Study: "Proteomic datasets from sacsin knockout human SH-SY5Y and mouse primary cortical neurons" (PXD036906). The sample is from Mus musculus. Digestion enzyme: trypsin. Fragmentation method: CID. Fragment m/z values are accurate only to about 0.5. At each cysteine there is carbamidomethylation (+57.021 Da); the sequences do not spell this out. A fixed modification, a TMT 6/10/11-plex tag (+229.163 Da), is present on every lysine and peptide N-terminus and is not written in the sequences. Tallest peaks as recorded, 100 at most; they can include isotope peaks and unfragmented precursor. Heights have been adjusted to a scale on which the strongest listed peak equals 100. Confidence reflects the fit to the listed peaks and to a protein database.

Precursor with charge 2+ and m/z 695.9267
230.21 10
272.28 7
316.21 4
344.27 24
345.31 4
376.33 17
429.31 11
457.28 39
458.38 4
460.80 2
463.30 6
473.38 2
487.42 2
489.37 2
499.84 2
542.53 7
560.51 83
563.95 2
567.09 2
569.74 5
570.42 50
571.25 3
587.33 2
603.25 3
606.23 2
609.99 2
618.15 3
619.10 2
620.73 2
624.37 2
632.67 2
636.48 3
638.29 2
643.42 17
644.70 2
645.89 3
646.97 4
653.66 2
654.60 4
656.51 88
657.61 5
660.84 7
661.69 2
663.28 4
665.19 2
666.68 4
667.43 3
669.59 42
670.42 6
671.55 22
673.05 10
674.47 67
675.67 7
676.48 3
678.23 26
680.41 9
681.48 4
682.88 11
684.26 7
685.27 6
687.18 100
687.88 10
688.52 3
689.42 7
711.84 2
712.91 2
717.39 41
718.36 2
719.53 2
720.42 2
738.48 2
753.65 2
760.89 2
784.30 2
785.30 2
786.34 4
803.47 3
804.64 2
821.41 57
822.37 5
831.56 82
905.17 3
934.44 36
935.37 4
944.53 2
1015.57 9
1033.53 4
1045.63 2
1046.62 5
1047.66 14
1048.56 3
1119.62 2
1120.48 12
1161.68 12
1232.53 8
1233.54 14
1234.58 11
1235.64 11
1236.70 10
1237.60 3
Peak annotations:
y1 376.33
y2 463.30
y3 560.51
y4 674.47
y5 821.41
y6 934.44
y7 1047.66
b1 344.27
b2 457.28
b3 570.42
b4 717.39
b5 831.56
b7 1015.57
a1 316.21
a2 429.31
precursor-H2O(2+) 687.18
b2 M+1 458.38
b3 M+1 571.25
b4 M+1 718.36
y5 M+1 822.37
y6 M+1 935.37
y7 M+1 1048.56
Interpretation: NLLFNPSK (99%)
Mass error: +0.2 ppm; Backbone bonds with an ion: 7 of 7; Order taken from the database: none